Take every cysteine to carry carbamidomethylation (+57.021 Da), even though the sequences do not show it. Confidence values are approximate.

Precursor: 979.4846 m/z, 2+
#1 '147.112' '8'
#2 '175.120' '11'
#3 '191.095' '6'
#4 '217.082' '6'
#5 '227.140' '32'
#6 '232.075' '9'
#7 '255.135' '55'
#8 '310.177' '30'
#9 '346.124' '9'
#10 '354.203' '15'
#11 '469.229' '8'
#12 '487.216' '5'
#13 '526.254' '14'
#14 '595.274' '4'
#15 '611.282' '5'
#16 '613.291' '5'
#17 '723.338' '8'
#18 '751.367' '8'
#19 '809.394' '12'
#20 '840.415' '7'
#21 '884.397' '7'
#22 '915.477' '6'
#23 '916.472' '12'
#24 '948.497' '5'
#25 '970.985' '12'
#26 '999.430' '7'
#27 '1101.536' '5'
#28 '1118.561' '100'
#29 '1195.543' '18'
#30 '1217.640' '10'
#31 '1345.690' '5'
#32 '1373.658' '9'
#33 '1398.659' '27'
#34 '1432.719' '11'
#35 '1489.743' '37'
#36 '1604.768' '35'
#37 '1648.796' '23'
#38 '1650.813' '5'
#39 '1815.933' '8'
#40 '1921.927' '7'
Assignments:
y1: 147.112
y2: 310.177
y6: 751.367
y9: 1118.561
y10: 1217.640
y11: 1345.690
y13: 1489.743
y14: 1604.768
b2: 255.135
b3: 354.203
b4: 469.229
b5: 526.254
b6: 613.291
b8: 840.415
b13: 1432.719
b15: 1648.796
y9-NH3: 1101.536
b6-H2O: 595.274
b7-H2O: 723.338
a2: 227.140
prec-NH3^2: 970.985
internal TD: 217.082
Hits:
- (+26.02)-DLVDGSQVPNRPQTDYK (confidence 85%)
- anything else (confidence 15%)
Modified residues: an acetaldehyde adduct on the N-terminus | Explained intensity: 72% | Backbone bonds with an ion: 11 of 16 | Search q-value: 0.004 | Protein match: Sulfurtransferase (SRIMR7_16605, A0ABY3Z0J4) | Location: 122-138 | Species: Streptomyces rimosus | Neutral mass: 1956.955 Da

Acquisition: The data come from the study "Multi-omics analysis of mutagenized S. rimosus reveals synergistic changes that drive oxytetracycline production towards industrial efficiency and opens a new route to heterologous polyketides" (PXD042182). The biological source of the sample is Streptomyces rimosus subsp. rimosus. Sample details: material: cells. Proteins were subjected to digestion with trypsin. Source instrument: Q Exactive HF. Fragment peaks have been charge-reduced to 1+ wherever their charge could be determined.